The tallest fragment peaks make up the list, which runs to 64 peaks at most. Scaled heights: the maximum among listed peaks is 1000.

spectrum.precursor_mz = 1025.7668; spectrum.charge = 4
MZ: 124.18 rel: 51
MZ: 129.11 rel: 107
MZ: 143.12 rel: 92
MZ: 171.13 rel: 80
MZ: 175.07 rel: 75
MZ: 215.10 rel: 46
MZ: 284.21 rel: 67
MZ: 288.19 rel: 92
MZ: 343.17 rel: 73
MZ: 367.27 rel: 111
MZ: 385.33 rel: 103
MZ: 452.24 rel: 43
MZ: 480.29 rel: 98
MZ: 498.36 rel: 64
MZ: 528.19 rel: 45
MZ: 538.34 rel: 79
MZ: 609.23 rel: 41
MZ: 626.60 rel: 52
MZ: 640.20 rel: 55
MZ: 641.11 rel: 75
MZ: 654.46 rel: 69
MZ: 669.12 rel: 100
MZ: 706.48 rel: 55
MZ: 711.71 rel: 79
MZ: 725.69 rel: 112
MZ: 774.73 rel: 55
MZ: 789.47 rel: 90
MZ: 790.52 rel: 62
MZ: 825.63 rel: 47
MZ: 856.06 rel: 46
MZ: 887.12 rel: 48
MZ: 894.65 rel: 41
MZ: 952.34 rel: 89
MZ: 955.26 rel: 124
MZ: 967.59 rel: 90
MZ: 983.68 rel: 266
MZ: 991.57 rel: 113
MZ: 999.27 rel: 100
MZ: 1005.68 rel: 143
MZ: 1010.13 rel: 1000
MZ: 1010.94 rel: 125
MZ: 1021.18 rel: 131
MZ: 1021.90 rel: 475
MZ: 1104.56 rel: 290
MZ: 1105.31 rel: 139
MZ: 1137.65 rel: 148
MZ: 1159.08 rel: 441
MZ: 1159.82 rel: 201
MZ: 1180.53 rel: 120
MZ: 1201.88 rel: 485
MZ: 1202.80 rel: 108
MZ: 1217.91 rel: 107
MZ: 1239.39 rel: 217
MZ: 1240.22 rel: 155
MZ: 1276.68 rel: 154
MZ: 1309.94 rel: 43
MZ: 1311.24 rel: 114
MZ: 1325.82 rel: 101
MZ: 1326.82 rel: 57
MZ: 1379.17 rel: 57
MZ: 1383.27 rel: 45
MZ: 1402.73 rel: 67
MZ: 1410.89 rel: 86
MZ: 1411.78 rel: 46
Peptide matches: {"GILTLKYPIEHGIITN(deam)W(ox)DDMEKIWHHTFYNELR": "55%", "GILTLKYPIEHGIITNWDDM(ox)EKIWHHTFYN(deam)ELR": "15%", "GILTLKYPIEHGIITN(deam)WDDM(ox)EKIWHHTFYNELR": "15%"}
Fragment assignments (first sequence): a2 (143.12); b2 (171.13); y1 (175.07); b3 (284.21); y2 (288.19); b4-H2O (367.27); b4 (385.33); b5-H2O (480.29); b5 (498.36); b6 (626.60); b7 (789.47); b15(2+) (825.63); y13(2+) (887.12); y14(2+) (952.34); y23(3+) (991.57); y15(2+) (1010.13); y26(3+) (1104.56); y27(3+) (1159.08); y28(3+) (1201.88); y29(3+) (1239.39); y19(2+) (1276.68); y10 (1402.73)

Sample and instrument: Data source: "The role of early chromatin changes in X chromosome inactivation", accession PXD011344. Source organism: Mus musculus. Sample conditions: strain: TX1072 female embryonic stem cell line or derived clone; material: embryonic stem cell nuclear extract; extract: anti-FLAG immunoprecipitation, on-bead digest. The digestion used trypsin. Fragmentation was carried out by HCD, with Orbitrap Fusion as the instrument. MS2 resolution: low (0.5 m/z tolerance).